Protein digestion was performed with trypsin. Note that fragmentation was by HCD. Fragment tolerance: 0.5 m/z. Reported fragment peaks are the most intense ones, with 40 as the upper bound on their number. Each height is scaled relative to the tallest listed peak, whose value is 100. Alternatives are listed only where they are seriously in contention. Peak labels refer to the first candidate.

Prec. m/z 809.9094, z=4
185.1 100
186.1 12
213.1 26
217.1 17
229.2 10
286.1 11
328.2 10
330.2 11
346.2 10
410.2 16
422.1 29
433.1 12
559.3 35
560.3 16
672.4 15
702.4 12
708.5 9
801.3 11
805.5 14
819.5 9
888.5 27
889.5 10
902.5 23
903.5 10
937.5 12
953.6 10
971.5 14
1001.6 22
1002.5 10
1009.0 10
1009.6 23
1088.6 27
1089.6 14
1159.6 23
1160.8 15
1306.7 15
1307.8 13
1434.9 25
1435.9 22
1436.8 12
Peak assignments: 422.1 [y3 +C[+57.0215]DK]; 559.3 [y4 +H]; 672.4 [y5 +L]; 801.3 [y6 +E]; 888.5 [y7 +S]; 1001.6 [y8 +L]; 1088.6 [y9 +S]; 1159.6 [y10 +A]; 1306.7 [y11 +F]; 1434.9 [y13 +GA]; 953.6 [y17 2+]; 1009.0 [y27 3+]; 213.1 [b2 +VL]; 328.2 [b3 +D]; 185.1 [a2]; 805.5 [precursor-H2O 4+]; 560.3 [y4 isotope]; 889.5 [y7 isotope]; 1002.5 [y8 isotope]; 1089.6 [y9 isotope]; 1160.8 [y10 isotope]; 1307.8 [y11 isotope]; 1435.9 [y13 isotope]
Shortlist:
1. VLDTFSEGLKQLDDLKGAFASLSELHC[+57.0215]DK	high, 99%
Mods: carbamidomethylation on C27
Monoisotopic mass: 3235.6071 Da
Precursor mass error: +0.4 ppm
Bonds covered: 13 of 28
Measured neutral mass: 3235.608 Da
Residues whose order the peaks leave open: V1-L2, T4-L12, D13-K16, G17-A18, C27-K29